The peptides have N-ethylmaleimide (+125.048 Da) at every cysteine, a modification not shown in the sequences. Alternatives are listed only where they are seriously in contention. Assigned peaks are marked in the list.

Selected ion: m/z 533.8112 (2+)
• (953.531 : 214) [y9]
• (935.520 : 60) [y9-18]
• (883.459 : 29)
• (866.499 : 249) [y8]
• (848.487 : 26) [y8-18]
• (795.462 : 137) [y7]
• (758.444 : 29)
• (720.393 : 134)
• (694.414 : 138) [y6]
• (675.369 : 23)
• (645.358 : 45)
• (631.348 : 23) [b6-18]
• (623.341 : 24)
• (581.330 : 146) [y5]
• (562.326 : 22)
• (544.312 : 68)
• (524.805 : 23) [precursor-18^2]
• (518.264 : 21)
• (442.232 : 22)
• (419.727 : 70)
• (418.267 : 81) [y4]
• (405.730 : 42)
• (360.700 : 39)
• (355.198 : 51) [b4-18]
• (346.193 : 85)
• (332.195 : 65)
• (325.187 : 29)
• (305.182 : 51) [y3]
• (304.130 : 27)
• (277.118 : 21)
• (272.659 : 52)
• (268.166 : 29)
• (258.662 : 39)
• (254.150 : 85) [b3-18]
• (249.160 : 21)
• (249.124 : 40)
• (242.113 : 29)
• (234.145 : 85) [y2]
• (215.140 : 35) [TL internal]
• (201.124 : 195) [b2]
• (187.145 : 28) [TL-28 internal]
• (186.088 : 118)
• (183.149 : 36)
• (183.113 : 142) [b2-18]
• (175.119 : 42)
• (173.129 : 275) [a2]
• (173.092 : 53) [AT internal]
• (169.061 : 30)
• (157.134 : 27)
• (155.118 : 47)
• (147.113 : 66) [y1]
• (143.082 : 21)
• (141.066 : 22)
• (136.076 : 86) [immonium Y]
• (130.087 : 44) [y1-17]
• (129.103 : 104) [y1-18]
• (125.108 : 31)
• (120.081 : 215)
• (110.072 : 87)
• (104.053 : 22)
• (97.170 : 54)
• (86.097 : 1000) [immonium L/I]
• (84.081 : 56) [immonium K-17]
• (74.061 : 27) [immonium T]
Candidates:
#1 LSATLYLASK	high, 99%
Modified residues: none
Backbone bonds with an ion: 9 of 9
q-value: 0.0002
Order taken from the database: none

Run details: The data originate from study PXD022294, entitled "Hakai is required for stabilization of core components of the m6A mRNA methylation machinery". The specimen is from Drosophila melanogaster. Recorded for this sample: strain: S2R+; material: cells; genotype: control knockdown (lacZ dsRNA). The peptides come from proteins digested with trypsin. Fragment spectra were generated by HCD and measured on Q Exactive Plus.